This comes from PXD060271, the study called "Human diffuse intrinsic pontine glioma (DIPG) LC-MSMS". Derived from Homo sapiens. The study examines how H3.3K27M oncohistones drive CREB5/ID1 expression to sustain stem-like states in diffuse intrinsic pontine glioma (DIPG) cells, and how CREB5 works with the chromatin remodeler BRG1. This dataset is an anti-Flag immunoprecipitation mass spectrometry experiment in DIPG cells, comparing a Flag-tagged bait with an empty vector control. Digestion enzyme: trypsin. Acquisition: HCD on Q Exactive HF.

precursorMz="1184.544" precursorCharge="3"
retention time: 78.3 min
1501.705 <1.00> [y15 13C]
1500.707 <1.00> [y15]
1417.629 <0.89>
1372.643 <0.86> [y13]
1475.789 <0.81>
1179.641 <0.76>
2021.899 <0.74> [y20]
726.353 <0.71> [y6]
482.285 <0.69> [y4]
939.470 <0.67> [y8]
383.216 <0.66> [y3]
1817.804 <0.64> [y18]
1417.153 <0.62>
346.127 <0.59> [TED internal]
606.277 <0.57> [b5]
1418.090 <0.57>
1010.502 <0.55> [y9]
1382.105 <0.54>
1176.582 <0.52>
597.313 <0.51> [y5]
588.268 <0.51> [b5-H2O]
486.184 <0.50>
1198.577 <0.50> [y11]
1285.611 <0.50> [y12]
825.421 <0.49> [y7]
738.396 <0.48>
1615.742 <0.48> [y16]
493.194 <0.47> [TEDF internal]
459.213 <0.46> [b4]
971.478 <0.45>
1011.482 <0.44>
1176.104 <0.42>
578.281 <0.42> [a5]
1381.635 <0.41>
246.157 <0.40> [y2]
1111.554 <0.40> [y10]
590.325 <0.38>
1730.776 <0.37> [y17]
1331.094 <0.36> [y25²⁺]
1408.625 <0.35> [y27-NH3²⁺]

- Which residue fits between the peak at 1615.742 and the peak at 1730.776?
  The residue mass of asparagine (N) with deamidation is 115.027, which matches the gap of 115.034.

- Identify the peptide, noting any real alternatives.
  - ITEDFIATYQANYGFSN[Deamidated]DGASSSTANVEDVHAR - high, 90%
- ITEDFIATYQANYGFSNDGASSSTANVEDVHAR with an M+1 precursor - very low, 5%
Either deamidation, or the instrument picked a heavier isotope.

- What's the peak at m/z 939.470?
  At m/z 939.470 the ion is y8, which denotes the last 8 residues (NVEDVHAR), charge 1+.

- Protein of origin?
  17S U2 SnRNP complex component HTATSF1 (HTATSF1, O43719), residues 63 to 95.

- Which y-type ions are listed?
  y2, y3, y4, y5, y6, y7, y8, y9, y10, y11, y12, y13, y15, y16, y17, y18, y20 and y25.